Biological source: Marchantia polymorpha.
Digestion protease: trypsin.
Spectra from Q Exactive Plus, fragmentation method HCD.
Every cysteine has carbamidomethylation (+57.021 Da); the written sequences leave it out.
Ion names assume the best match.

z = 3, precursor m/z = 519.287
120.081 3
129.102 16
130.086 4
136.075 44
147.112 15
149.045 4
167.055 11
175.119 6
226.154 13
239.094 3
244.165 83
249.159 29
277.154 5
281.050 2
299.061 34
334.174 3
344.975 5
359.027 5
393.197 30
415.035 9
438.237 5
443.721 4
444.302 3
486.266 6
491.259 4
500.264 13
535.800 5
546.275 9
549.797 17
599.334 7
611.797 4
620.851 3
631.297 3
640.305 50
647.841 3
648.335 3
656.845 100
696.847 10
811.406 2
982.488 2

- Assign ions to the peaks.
  y1-H2O = 129.102 | y1-NH3 = 130.086 | y1 = 147.112 | y2-H2O = 226.154 | y2 = 244.165 | b6^2 = 393.197 | b7^2 = 443.721 | b8-H2O^2 = 491.259 | b8^2 = 500.264 | b9^2 = 549.797 | b10^2 = 599.334 | b11-H2O^2 = 647.841 | b11-NH3^2 = 648.335 | b11^2 = 656.845 | b8-NH3 = 982.488

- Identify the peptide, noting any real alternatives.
  RRDELDTLVVDPK
Match probability: 0.99